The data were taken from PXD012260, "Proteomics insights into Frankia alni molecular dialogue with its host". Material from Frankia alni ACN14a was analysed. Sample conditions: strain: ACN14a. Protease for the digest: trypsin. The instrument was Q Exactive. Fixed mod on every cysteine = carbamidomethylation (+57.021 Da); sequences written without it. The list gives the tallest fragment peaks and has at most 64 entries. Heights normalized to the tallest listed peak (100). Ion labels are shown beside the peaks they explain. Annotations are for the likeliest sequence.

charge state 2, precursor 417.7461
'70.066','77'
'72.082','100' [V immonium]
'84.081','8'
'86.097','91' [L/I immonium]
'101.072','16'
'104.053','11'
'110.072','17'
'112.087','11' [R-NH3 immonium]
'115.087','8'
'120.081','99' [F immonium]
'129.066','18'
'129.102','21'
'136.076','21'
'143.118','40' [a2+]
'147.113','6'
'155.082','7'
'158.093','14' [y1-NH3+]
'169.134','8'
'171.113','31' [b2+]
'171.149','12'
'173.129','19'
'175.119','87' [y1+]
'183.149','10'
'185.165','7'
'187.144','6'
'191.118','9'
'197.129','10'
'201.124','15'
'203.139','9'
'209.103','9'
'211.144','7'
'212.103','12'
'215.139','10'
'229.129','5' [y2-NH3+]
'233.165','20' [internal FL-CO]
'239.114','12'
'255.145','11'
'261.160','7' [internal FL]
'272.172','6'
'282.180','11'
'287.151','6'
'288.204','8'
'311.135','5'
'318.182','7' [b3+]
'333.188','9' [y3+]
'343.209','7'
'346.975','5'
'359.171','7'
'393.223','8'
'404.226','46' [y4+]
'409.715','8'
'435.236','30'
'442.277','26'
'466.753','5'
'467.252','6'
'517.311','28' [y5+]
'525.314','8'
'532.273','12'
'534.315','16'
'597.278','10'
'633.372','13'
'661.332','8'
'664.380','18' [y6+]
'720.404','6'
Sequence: VAFLASAR
How sure: 0.99
Chemical formula: C38H63N11O10 | Theoretical neutral mass: 833.4759 Da | Precursor mass error: +2.0 ppm | Intensity explained: 51% | Cleavages seen: 5 of 7 | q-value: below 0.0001 | Measured neutral mass: 833.478 Da